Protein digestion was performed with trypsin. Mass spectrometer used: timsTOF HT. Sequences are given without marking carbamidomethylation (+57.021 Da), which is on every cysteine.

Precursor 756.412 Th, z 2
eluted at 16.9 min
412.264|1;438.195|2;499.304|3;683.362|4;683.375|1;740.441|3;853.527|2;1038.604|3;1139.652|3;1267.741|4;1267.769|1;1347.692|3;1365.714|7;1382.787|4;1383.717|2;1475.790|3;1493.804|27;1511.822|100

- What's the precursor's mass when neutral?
  Multiplying (m/z − 1.00728) by 2 gives a neutral mass of 1510.809 Da.

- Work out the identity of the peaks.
  412.264,y3
499.304,y4
683.362,b12^2
683.375,y12-NH3^2
740.441,y6
853.527,y7
1038.604,y9
1139.652,y10
1267.741,y11
1347.692,b12-H2O
1365.714,b12
1382.787,y12
1511.822,prec

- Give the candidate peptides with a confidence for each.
  EDKTGQLQLSHKK
Posterior probability: 99%

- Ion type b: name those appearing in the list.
  b12.